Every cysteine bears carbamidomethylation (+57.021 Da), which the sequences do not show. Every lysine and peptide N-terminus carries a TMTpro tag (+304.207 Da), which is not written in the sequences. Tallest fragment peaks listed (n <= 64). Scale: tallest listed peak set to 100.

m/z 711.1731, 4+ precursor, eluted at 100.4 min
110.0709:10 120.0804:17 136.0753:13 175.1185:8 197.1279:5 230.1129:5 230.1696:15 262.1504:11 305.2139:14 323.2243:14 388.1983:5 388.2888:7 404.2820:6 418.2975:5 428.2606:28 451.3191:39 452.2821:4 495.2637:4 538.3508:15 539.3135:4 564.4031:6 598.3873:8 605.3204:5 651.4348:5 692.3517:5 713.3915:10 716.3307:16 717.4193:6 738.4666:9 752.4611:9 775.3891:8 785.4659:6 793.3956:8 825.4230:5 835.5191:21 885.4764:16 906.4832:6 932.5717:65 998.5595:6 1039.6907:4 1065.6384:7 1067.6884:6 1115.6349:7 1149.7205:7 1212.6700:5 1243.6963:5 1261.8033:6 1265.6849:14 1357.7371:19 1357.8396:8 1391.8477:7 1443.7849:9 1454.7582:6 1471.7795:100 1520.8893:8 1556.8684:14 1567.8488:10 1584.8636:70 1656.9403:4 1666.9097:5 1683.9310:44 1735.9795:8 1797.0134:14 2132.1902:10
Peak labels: 451.3191 [y1+ +K] | 538.3508 [y2+ +S] | 651.4348 [y3+ +L] | 738.4666 [y4+ +S] | 835.5191 [y5+ +P] | 932.5717 [y6+ +P] | 1115.6349 [b7+] | 1243.6963 [b8+ +Q] | 1357.7371 [b9+ +N] | 1471.7795 [b10+ +N] | 1584.8636 [b11+ +L] | 1683.9310 [b12+ +V] | 1797.0134 [b13+ +L] | 1454.7582 [b10-NH3+] | 1567.8488 [b11-NH3+] | 1666.9097 [b12-NH3+] | 1443.7849 [a10+] | 1556.8684 [a11+] | 305.2139 [cleaved tag]
Peptide: SLRPEVEQNNLVLIPPSLSK (prob. 0.99)
Modified residues: only the fixed ones
Formula: C115[13C]14H219N29[15N]4O37
Theoretical neutral mass: 2840.6621 Da
Share of listed intensity explained: 56%
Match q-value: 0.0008
From protein: Insulin-like growth factor 1 receptor (Igf1r, Q60751)
Residues whose order the peaks leave open: S1-E7

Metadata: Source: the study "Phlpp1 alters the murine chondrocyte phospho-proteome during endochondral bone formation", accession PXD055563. The sample material stems from Mus musculus. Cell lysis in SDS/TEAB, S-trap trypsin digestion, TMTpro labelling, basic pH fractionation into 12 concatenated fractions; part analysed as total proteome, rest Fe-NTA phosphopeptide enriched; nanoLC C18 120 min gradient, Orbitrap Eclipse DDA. Sample details: material: chondrocytes; extract: total protein (unenriched); fraction: 01. Proteolysis was carried out with trypsin.